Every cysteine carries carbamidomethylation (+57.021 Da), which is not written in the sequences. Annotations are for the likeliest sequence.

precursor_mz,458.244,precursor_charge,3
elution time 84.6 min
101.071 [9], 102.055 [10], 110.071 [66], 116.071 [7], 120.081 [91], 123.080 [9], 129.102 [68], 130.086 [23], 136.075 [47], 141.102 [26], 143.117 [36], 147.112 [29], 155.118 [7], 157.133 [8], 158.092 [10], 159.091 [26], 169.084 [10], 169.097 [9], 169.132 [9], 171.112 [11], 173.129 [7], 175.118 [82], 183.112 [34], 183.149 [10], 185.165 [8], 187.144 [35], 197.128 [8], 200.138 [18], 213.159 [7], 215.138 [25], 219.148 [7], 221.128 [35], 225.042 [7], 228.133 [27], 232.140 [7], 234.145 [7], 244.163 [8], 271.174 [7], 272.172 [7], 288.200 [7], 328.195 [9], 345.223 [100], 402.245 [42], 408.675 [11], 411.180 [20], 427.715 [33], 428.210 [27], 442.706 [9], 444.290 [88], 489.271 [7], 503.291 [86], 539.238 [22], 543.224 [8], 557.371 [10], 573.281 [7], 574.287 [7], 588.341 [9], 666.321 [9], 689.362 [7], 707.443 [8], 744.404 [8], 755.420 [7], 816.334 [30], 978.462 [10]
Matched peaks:
ion	m/z
y3	345.22
y4	444.29
y1	175.12
H immonium	110.07
Y immonium	136.08
b6	816.33
b4	539.24
b3	411.18
b6 2+	408.68
y5	557.37
y1-NH3	158.09
y3-NH3	328.20
Q immonium	101.07
y2-NH3	271.17
y2	288.20
Proposed sequence: CLHQYNIVGLR
Assignment confidence: near certain
Also possible: none
Modifications: only the fixed ones
Theoretical neutral mass: 1371.7081 Da
Matched intensity: 36%
Cleavages seen: 7 of 10
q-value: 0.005
Source protein: Methylcrotonoyl-CoA carboxylase subunit alpha, mitochondrial (Mccc1, Q99MR8)
Location: 450-460
Species: Mus musculus
Precursor neutral mass: 1371.710 Da
Cleavage: one end was not made by the enzyme

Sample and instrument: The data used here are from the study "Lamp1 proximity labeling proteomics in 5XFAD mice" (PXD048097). Species of origin: Mus musculus. Proteolysis was carried out with trypsin. Setup: Q Exactive, HCD.